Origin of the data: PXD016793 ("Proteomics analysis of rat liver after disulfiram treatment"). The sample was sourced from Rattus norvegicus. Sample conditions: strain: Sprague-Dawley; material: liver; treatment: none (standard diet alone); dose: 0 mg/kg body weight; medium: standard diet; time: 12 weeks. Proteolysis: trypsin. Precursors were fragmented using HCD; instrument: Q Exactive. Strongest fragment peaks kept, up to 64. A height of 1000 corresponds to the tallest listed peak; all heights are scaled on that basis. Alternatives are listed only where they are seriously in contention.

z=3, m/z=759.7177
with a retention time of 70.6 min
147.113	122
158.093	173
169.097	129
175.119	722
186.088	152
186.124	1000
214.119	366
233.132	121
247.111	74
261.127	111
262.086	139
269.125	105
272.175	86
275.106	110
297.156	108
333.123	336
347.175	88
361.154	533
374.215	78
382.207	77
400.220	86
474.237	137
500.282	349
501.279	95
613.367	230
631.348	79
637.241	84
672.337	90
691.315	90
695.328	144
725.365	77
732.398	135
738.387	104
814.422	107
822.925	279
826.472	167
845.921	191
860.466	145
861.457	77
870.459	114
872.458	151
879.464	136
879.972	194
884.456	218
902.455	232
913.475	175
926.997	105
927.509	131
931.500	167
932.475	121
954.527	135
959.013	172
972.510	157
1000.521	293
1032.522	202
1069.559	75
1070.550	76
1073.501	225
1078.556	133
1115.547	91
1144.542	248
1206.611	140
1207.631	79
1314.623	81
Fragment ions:
- 175.119: y1
- 500.282: y4
- 872.458: y7
- 1000.521: y8
- 1115.547: y9
- 695.328: y11^2+
- 845.921: y14^2+
- 902.455: y15^2+
- 959.013: y16^2+
- 1032.522: y17^2+
- 214.119: b2
- 361.154: b3
- 474.237: b4
- 158.093: y1-NH3
- 870.459: y15-CH4SO^2+
- 297.156: b3-CH4SO
- 186.124: a2
- 738.387: precursor-CH4SO^3+
- 233.132: internal M[Oxidation]L-CO
- 247.111: internal VM[Oxidation]
- 261.127: internal M[Oxidation]L
Suggested sequence: NVM[Oxidation]LLSTIHHDQPM[Oxidation]KPLDR, probability 99%
Mods: oxidation on M3 and oxidation on M14
Calculated monoisotopic mass: 2276.1406 Da
Matched intensity: 48%
Backbone bonds with an ion: 10 of 18
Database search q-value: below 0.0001
Neutral mass: 2276.131 Da
Order taken from the database: N1-V2, S6-I8, P13-K15, P16-D18
Apparently also in the isolation window: GM[Oxidation]GLAC[Carbamidomethyl]GQDPELVR/2 at m/z 759.85, with b3 262.086, y5 613.367, y8 913.475, y9 1073.501, y10 1144.542